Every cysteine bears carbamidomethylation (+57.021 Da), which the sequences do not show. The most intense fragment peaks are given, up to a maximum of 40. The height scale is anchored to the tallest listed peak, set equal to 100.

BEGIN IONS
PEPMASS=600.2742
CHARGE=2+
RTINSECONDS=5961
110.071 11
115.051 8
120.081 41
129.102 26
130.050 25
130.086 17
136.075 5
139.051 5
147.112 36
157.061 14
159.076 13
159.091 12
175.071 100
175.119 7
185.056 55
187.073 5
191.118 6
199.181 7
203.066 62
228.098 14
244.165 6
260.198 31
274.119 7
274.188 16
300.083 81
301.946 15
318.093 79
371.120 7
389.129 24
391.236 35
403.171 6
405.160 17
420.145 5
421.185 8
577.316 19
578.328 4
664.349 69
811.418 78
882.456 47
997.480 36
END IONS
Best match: DSDAFSWMLK (confident)
Matched intensity: 86%; Bonds covered: 8 of 9; Order taken from the database: D1-S2
Fragment matches:
120.081,imm. F
129.102,y1-18
130.086,y1-17
147.112,y1
159.076,int(DA-28)
159.091,imm. W
175.071,a2
185.056,b2-18
187.073,int(DA)
203.066,b2
260.198,y2
274.119,int(SW)
300.083,b3-18
318.093,b3
371.120,b4-18
389.129,b4
391.236,y3
405.160,int(SWM)
421.185,int(FSW)
577.316,y4
664.349,y5
811.418,y6
882.456,y7
997.480,y8

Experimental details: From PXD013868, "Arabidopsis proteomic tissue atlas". Species: Arabidopsis thaliana. Conditions of this sample: strain: Columbia-0; genotype: wild type. The digesting enzyme was trypsin. The instrument was Q Exactive HF, and the fragmentation method was HCD.